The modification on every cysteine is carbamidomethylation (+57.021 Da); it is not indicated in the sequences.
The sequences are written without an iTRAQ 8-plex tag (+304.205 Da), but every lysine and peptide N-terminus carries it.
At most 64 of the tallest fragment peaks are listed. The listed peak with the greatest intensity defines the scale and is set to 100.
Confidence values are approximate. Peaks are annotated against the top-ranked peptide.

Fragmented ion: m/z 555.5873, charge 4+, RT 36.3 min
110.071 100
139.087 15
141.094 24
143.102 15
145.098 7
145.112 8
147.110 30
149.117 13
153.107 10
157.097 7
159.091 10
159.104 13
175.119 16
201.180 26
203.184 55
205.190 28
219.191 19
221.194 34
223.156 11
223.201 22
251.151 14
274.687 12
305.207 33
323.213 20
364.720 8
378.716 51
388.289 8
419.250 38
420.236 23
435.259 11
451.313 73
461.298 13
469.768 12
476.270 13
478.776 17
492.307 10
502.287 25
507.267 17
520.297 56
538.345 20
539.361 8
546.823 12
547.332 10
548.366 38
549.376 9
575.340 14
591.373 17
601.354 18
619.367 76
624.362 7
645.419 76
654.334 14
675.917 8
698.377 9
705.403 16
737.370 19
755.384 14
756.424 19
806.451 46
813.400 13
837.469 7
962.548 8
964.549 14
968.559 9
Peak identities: 451.313: y1 +K | 548.366: y2 +P | 274.687: y2++ | 645.419: y3 +P | 323.213: y3++ | 539.361: y4++ +K | 675.917: y6++ +SW | 419.250: b1 +N | 520.297: b2 +T | 619.367: b3 +V | 756.424: b4 +H | 378.716: b4++ | 435.259: b5++ +L | 478.776: b6++ +S | 502.287: b2-H2O | 601.354: b3-H2O | 469.768: b6-H2O++ | 492.307: a2 | 591.373: a3 | 251.151: internal HL | 110.071: imm. H | 159.091: imm. W
Proposed peptides:
#1 NTVHLSWKPPK | very strong, 99%
Calculated mass: 2218.3354 Da; Explained intensity: 50%; Bond coverage: 10 of 10; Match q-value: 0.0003; Observed mass: 2218.320 Da; Order taken from the database: none

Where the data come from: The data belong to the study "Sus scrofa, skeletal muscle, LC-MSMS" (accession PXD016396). The sample under study is from Sus scrofa domesticus. Conditions of this sample: run type: fraction series; strain: Duroc x Landrace x Large White crossbred; material: longissimus dorsi skeletal muscle; multiplexed diets: control (1.31% lysine), lysine deficiency (0.83% lysine), lysine rescue, pooled reference; fraction: 8. Digestion: trypsin. Acquisition: HCD on Orbitrap Fusion.